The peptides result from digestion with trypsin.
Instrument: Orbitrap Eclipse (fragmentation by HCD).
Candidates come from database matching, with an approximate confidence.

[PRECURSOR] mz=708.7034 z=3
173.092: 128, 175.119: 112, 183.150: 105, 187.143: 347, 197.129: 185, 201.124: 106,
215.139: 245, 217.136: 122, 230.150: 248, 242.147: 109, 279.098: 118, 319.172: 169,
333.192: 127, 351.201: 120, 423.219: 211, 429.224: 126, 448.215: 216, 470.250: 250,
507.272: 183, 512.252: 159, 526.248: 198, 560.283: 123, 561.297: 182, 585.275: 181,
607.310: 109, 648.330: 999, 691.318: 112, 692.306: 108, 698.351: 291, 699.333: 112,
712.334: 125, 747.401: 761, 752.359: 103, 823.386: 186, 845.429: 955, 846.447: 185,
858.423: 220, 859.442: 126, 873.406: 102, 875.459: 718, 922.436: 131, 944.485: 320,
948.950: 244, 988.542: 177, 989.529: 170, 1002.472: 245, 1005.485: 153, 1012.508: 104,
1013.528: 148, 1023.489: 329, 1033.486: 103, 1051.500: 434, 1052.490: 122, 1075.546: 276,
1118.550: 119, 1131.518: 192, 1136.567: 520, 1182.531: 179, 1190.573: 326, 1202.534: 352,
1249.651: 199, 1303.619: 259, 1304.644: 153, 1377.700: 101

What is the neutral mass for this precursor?
Using (m/z − 1.00728) × 3, the mass is 2123.088 Da.

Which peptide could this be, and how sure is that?
1. FPHPSQLDTLIQVSIESGR (prob. 99%)

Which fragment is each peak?
175.119 y1; 217.136 a2; 319.172 y3; 429.224 y8-H2O 2+; 448.215 y4; 512.252 b9 2+; 560.283 b10-NH3 2+; 561.297 y5; 648.330 y6; 747.401 y7; 858.423 y8-NH3; 875.459 y8; 922.436 b8; 988.542 y9; 1005.485 b9-H2O; 1023.489 b9; 1118.550 b10-H2O; 1136.567 b10; 1249.651 b11; 1377.700 b12
Likely interfering peptide: TKYDVDTLDMVFLDHWK, 3+, precursor 709.34. Ions: 230.150 b2; 333.192 y2; 470.250 y3; 585.275 y4; 607.310 b5; 823.386 b7; 845.429 y6; 1182.531 b10; 1190.573 y9